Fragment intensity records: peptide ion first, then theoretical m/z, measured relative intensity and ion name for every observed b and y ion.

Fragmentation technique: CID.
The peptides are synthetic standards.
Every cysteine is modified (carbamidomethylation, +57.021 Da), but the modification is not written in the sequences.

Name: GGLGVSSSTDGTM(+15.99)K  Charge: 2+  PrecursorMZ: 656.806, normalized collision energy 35
228.134 1 b3
285.156 7 b4
294.148 2 y2
384.224 22 b5
395.196 2 y3
452.217 8 y4
465.198 2 y9^2
471.256 7 b6
543.243 6 y11^2
558.288 4 b7
567.244 7 y5
599.785 5 y12^2
628.295 2 y13^2
645.320 2 b8
668.292 8 y6
746.368 2 b9
755.324 18 y7
842.356 31 y8
861.395 5 b10
929.388 100 y9
1028.456 7 y10
1085.478 9 y11
1166.499 2 b13

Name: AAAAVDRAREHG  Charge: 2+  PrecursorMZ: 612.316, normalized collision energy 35
213.098 5 y2
214.119 4 b3
285.156 9 b4
342.141 3 y3
363.698 89 b8^2
384.224 5 b5
420.707 4 y7^2
441.749 19 b9^2
498.242 6 y4
499.251 4 b6
506.270 51 b10^2
541.279 12 y10^2
569.279 11 y5
574.800 100 b11^2
576.797 7 y11^2
655.352 5 b7
725.380 10 y6
726.389 8 b8
840.407 10 y7
882.490 9 b9

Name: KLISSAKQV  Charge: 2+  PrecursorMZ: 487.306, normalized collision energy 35
242.186 10 b2
246.145 14 y2
355.270 20 b3
364.737 2 b7^2
374.240 12 y3
423.258 3 y8^2
428.766 32 b8^2
442.302 8 b4
445.277 6 y4
529.334 5 b5
532.309 10 y5
600.372 26 b6
619.341 44 y6
728.466 100 b7
732.425 53 y7
845.509 38 y8
856.525 2 b8

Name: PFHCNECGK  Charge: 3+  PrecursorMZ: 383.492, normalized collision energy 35
147.113 12 y1
191.597 17 b3^2
204.134 12 y2
271.613 12 b4^2
304.129 17 y5^2
328.634 33 b5^2
364.165 67 y3
384.144 4 y6^2
393.155 17 b6^2
452.674 25 y7^2
473.171 25 b7^2
493.208 46 y4
501.681 21 b8^2
526.208 100 y8^2
542.218 8 b4
607.250 25 y5
767.281 12 y6

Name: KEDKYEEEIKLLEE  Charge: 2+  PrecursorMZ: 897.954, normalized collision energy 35
277.103 1 y2
373.172 7 b3
390.187 3 y3
501.267 8 b4
501.771 2 y8^2
503.271 4 y4
582.775 1 b9^2
631.366 20 y5
646.822 15 b10^2
647.824 5 y10^2
664.330 5 b5
703.364 33 b11^2
711.872 2 y11^2
744.450 11 y6
759.906 86 b12^2
769.385 7 y12^2
793.373 11 b6
824.427 100 b13^2
833.907 15 y13^2
873.493 7 y7
922.415 11 b7
1002.535 8 y8
1051.458 17 b8
1131.578 9 y9
1164.542 45 b9
1292.637 19 b10
1294.641 12 y10
1405.721 12 b11
1422.736 10 y11
1518.805 6 b12
1537.763 5 y12
1666.806 1 y13

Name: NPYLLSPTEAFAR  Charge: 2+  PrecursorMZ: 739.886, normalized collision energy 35
375.166 14 b3
393.224 2 y3
464.262 4 y4
488.250 25 b4
552.806 4 y10^2
593.304 2 y5
601.334 35 b5
634.338 13 y11^2
682.864 15 y12^2
688.366 23 b6
694.352 2 y6
791.405 64 y7
878.437 100 y8
991.521 68 y9
1015.509 2 b9
1086.547 3 b10
1104.605 24 y10
1233.615 2 b11
1267.668 4 y11
1304.652 2 b12

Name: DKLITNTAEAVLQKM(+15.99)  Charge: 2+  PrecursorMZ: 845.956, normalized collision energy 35
244.129 2 b2
294.148 30 y2
357.213 23 b3
422.207 18 y3
453.242 9 y8^2
470.297 41 b4
529.280 7 b10^2
535.291 73 y4
571.345 18 b5
578.814 7 b11^2
634.359 32 y5
635.356 16 b12^2
685.388 9 b6
699.385 11 b13^2
705.396 45 y6
724.395 11 y13^2
763.433 18 b14^2
786.436 11 b7
788.442 95 y14^2
834.439 23 y7
857.473 7 b8
905.476 32 y8
986.515 25 b9
1006.524 25 y9
1057.552 39 b10
1120.567 41 y10
1156.621 100 b11
1221.614 86 y11
1269.705 52 b12
1334.698 32 y12
1397.763 50 b13
1447.782 16 y13
1525.858 7 b14

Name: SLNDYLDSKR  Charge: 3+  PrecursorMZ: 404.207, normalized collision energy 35
195.627 2 y3^2
201.123 8 b2
391.214 3 y6^2
448.727 5 y7^2
505.749 100 y8^2
562.291 1 y9^2

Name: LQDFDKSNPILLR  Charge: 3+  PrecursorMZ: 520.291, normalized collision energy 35
242.150 9 b2
288.203 1 y2
306.216 11 y5^2
357.177 2 b3
401.287 8 y3
470.801 2 y8^2
474.725 3 b8^2
514.371 2 y4
528.314 2 y9^2
601.848 9 y10^2
611.424 11 y5
619.272 2 b5
659.362 100 y11^2
723.391 5 y12^2
948.442 3 b8

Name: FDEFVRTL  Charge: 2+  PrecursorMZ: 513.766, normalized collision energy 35
233.150 16 y2
244.663 6 y4^2
263.103 66 b2
382.719 5 y6^2
389.251 91 y3
392.145 49 b3
397.695 4 b6^2
440.232 3 y7^2
448.219 40 b7^2
488.319 83 y4
539.214 27 b4
635.388 78 y5
638.282 27 b5
764.430 100 y6
794.383 26 b6
879.457 13 y7
895.431 13 b7

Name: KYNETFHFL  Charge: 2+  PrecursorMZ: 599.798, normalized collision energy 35
268.129 1 b4^2
279.170 33 y2
292.166 4 b2
397.198 2 y6^2
406.208 2 b3
416.229 19 y3
460.717 100 b7^2
534.251 63 b8^2
535.251 36 b4
535.751 4 y8^2
563.298 12 y4
636.299 4 b5
664.345 17 y5
783.367 24 b6
793.388 9 y6
907.431 23 y7
920.426 69 b7
1070.494 42 y8

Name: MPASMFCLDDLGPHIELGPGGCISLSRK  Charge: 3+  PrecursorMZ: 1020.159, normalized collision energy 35
300.138 4 b3
387.170 6 b4
432.242 2 y7^2
489.263 4 y9^2
503.330 5 y4
518.210 7 b5
537.790 8 y10^2
566.301 7 y11^2
590.362 8 y5
622.843 18 y12^2
665.279 6 b6
687.364 8 y13^2
703.446 6 y6
743.906 5 y14^2
786.836 11 b14^2
812.435 3 y15^2
825.309 11 b7
843.378 8 b15^2
860.962 28 y16^2
863.477 10 y7
889.473 47 y17^2
907.899 16 b16^2
920.498 15 y8
938.393 15 b8
946.015 73 y18^2
964.441 14 b17^2
977.520 63 y9
992.952 27 b18^2
1003.528 48 y19^2
1041.478 5 b19^2
1053.420 12 b9
1061.042 41 y20^2
1069.989 4 b20^2
1074.572 25 y10
1098.500 5 b21^2
1117.583 37 y21^2
1131.594 27 y11
1168.447 33 b10
1197.599 65 y22^2
1235.057 25 b23^2
1244.678 14 y12
1271.133 100 y23^2
1278.573 8 b24^2
1281.531 8 b11
1335.115 7 b25^2
1336.653 32 y24^2
1338.553 6 b12
1373.721 17 y13
1378.631 2 b26^2
1380.169 56 y25^2
1415.688 36 y26^2
1435.605 3 b13
1456.682 5 b27^2
1464.214 28 y27^2
1486.805 3 y14
1572.664 2 b14
1685.748 4 b15
1927.875 3 b17

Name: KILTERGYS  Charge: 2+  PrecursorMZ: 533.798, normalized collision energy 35
242.186 7 b2
355.270 4 b3
356.667 1 y6^2
371.235 3 b6^2
456.318 3 b4
469.751 3 y8^2
481.277 100 b8^2
482.236 41 y4
585.361 1 b5
611.278 8 y5
712.326 28 y6
825.410 88 y7
938.494 45 y8
961.547 4 b8

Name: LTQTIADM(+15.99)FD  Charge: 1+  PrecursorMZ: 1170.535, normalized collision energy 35
428.149 6 y3
444.245 4 b4
543.176 4 y4
557.329 24 b5
614.213 23 y5
628.366 17 b6
727.297 33 y6
743.393 24 b7
828.344 46 y7
890.429 54 b8
956.403 34 y8
1037.497 100 b9
1057.451 3 y9